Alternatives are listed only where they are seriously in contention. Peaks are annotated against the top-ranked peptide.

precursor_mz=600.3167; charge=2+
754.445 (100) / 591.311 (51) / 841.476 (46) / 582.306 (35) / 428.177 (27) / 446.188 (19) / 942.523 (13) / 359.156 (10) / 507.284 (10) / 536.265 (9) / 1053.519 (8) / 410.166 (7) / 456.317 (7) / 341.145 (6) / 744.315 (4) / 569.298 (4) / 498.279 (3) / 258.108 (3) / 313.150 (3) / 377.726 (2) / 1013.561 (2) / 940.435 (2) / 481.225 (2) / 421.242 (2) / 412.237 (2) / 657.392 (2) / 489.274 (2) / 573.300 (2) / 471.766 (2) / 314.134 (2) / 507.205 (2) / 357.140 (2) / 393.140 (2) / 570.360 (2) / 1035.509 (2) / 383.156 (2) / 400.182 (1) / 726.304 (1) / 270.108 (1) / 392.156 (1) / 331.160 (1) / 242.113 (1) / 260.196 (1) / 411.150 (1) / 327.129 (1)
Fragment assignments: y(2) +LK = 260.196 | y(4) +PV = 456.317 | y(5) +N = 570.360 | y(6) +S = 657.392 | y(7) +P = 754.445 | y(7)^2 = 377.726 | y(8) +S = 841.476 | y(8)^2 = 421.242 | y(9) +T = 942.523 | y(9)^2 = 471.766 | y(10) +A = 1013.561 | y(10)^2 = 507.284 | b(3) +ADA = 258.108 | b(4) +T = 359.156 | b(5) +S = 446.188 | b(8) +PSN = 744.315 | b(10) +PV = 940.435 | b(11) +L = 1053.519 | y(8)-H2O^2 = 412.237 | y(10)-H2O^2 = 498.279 | b(4)-H2O = 341.145 | b(5)-H2O = 428.177 | b(8)-H2O = 726.304 | b(11)-H2O = 1035.509 | a(4) = 331.160 | prec-H2O^2 = 591.311
Proposed peptides:
- ADATSPSNPVLK, 99%
Modified residues: none; Chemical formula: C51H86N14O19; Precursor error: -0.4 ppm; Backbone bonds with an ion: 9 of 11; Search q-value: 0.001; Residues the ladder does not order: A1-D2, P9-V10

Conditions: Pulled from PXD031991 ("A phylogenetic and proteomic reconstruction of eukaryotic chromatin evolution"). Recorded for this sample: organism: Acanthamoeba castellanii; extract: acid-extracted histones. Protease used: trypsin. Mass spectrometer: Orbitrap Fusion Lumos. Fragmentation method: CID.